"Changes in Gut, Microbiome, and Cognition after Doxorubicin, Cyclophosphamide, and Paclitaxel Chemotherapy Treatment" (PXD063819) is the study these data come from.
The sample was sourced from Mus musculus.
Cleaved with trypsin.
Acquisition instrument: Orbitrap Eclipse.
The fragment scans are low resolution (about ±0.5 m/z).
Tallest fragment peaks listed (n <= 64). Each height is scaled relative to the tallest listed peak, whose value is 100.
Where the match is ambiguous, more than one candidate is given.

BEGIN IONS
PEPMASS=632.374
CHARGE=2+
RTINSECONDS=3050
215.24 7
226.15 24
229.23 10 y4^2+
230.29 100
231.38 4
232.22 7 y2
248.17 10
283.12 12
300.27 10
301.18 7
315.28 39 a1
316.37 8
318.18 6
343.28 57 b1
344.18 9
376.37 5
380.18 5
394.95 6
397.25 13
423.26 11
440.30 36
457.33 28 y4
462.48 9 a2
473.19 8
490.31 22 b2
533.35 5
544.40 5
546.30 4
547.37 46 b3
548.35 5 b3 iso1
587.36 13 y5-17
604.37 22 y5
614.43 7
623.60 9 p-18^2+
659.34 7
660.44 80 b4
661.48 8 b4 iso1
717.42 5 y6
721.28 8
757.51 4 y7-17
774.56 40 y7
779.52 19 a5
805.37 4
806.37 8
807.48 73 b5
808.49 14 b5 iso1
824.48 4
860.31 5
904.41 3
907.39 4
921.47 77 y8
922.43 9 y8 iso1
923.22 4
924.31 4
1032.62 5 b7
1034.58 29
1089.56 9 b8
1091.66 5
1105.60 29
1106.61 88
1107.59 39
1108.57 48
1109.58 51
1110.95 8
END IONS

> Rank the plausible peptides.
(tmt)-LFGIFPQGR
Estimated confidence: firm, 99%
Close rivals: nothing close

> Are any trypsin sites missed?
None present.